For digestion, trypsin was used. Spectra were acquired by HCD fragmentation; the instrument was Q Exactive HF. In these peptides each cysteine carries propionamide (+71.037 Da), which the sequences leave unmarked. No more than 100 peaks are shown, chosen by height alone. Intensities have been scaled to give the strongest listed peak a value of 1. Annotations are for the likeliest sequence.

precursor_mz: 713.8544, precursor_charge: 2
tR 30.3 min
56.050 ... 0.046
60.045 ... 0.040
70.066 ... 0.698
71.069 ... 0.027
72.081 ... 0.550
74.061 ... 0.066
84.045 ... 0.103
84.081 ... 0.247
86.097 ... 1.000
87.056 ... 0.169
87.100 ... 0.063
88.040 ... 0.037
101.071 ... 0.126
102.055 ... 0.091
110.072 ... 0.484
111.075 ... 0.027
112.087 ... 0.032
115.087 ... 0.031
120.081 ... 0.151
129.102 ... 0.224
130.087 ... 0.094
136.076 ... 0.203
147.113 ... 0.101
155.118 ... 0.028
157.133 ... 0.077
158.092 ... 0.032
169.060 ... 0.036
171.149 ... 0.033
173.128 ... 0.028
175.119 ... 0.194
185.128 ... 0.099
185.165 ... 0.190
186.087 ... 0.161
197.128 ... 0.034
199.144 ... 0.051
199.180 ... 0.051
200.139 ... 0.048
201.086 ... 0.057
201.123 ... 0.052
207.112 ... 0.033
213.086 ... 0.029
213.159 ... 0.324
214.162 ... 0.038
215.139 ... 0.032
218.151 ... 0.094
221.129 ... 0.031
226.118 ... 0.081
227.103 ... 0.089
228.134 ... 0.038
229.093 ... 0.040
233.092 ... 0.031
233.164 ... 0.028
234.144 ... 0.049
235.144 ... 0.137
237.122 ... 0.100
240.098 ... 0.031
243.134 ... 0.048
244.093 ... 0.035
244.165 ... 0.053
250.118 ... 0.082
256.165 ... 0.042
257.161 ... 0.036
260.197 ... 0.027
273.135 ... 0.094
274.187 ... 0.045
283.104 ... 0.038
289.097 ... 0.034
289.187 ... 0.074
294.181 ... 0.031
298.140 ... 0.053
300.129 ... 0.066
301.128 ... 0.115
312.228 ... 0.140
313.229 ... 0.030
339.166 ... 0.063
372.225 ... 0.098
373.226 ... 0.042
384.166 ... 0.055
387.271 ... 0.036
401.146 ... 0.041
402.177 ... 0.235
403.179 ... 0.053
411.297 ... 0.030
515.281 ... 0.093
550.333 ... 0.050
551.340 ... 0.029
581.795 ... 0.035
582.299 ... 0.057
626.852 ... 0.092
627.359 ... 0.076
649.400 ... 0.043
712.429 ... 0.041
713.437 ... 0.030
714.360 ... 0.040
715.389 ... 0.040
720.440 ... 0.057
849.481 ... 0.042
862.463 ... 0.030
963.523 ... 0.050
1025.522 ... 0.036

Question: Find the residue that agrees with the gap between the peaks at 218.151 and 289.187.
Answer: Between the peaks lies a gap of 71.036, matching alanine (A), for which the residue mass is 71.037.

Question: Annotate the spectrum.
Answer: S immonium at 60.05; P immonium at 70.07; P immonium 13C at 71.07; a1 at 74.06; E-H2O immonium at 84.05; K-NH3 immonium at 84.08; L/I immonium at 86.10; L/I immonium 13C at 87.10; E immonium at 102.06; H immonium at 110.07; H immonium 13C at 111.08; F immonium at 120.08; y1-H2O at 129.10; y1-NH3 at 130.09; Y immonium at 136.08; y1 at 147.11; y2-H2O at 200.14; y2-NH3 at 201.12; y2 at 218.15; a2 at 237.12; y3 at 289.19; int(PEA) at 298.14; b3-H2O at 384.17; b3 at 402.18; b3 13C at 403.18; y5 at 515.28; y10^2 at 581.80; y8 at 862.46; y9 at 1025.52

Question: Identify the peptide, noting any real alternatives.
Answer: TYHYFSLPEAAK
Certainty: highly likely
Likely co-fragmented peptide: ANNYNEAVYLVR (2+, m/z 713.36): y1 at 175.12; b2 at 186.09; y2 at 274.19; b3 at 300.13; y3 at 387.27; y4 at 550.33; y5 at 649.40; y6 at 720.44; y7 at 849.48; y8 at 963.52